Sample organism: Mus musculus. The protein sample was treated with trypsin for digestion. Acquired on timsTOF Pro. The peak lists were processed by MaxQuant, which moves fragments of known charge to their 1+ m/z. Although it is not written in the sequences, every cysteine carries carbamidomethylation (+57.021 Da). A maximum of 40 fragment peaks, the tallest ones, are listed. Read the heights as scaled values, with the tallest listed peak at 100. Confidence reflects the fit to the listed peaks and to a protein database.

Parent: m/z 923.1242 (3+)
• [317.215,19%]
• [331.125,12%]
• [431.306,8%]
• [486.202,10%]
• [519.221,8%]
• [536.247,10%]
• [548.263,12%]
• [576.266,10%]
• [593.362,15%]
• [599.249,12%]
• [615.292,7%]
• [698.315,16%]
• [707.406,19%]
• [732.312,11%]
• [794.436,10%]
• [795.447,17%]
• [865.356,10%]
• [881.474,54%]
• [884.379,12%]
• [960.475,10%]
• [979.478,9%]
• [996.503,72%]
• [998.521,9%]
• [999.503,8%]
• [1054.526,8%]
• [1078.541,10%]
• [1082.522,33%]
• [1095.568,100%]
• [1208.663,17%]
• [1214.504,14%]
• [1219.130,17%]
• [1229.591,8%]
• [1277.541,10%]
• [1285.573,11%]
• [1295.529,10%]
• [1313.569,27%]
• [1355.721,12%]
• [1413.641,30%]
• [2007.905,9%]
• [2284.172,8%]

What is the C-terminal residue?
K, that is, lysine.

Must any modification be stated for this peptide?
The answer is no.

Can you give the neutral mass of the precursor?
2766.351 Da, calculated as (m/z − 1.00728) × 3.

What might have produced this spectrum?
DQSPGPGPEYADVVFLVDSSNYLGIK
Conf.: almost certain
Other candidates: none found

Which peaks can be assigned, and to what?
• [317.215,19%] y3
• [331.125,12%] b3
• [431.306,8%] ?
• [486.202,10%] ?
• [519.221,8%] ?
• [536.247,10%] ?
• [548.263,12%] ?
• [576.266,10%] ?
• [593.362,15%] y5
• [599.249,12%] ?
• [615.292,7%] ?
• [698.315,16%] ?
• [707.406,19%] y6
• [732.312,11%] ?
• [794.436,10%] y7
• [795.447,17%] ?
• [865.356,10%] b9
• [881.474,54%] y8
• [884.379,12%] ?
• [960.475,10%] ?
• [979.478,9%] y9-NH3
• [996.503,72%] y9
• [998.521,9%] ?
• [999.503,8%] ?
• [1054.526,8%] ?
• [1078.541,10%] y10-NH3
• [1082.522,33%] ?
• [1095.568,100%] y10
• [1208.663,17%] y11
• [1214.504,14%] b12
• [1219.130,17%] y23^2
• [1229.591,8%] ?
• [1277.541,10%] ?
• [1285.573,11%] a13
• [1295.529,10%] b13-H2O
• [1313.569,27%] b13
• [1355.721,12%] y12
• [1413.641,30%] ?
• [2007.905,9%] ?
• [2284.172,8%] ?

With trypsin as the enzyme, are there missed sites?
None were missed.

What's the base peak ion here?
m/z 1095.568 corresponds to y10, i.e. the last 10 residues (VDSSNYLGIK), charge 1+.

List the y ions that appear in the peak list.
y3, y5, y6, y7, y8, y9, y10, y11, y12 and y23.